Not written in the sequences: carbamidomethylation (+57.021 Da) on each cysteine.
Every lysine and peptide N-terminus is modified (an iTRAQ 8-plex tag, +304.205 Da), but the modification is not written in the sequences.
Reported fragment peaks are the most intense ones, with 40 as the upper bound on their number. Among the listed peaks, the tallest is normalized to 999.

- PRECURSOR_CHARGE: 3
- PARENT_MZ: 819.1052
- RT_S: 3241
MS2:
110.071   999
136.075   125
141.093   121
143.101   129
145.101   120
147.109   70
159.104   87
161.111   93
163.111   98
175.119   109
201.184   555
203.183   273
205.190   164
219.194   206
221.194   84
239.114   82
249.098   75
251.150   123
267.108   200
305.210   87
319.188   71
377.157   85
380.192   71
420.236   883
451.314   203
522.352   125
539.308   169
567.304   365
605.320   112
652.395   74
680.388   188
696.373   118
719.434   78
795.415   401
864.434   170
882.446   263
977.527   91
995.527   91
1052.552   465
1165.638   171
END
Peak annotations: 451.314 = y1, 522.352 = y2, 420.236 = b1, 567.304 = b2, 680.388 = b3, 795.415 = b4, 882.446 = b5, 995.527 = b6, 1052.552 = b7, 1165.638 = b8, 719.434 = y4-CH4SO, 864.434 = b5-H2O, 977.527 = b6-H2O, 539.308 = a2, 652.395 = a3, 239.114 = internal HE-CO, 249.098 = internal HE-H2O, 251.150 = internal LH, 267.108 = internal HE, 380.192 = internal LHE, 110.071 = immonium H, 305.210 = cleaved tag
Top candidate: DFIDSLGLLHEQNM(+15.99)AK
Match probability: 0.99
Monoisotopic mass: 2454.3038 Da
Intensity explained: 67%
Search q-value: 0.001
Measured neutral mass: 2454.294 Da

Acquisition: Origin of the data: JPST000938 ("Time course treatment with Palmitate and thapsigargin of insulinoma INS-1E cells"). Taxonomy: Rattus rattus. Conditions of this sample: material: INS-1E insulinoma cells; strain: INS-1E. Digestion was done with trypsin. MS/MS on LTQ Orbitrap Velos, fragmentation by HCD.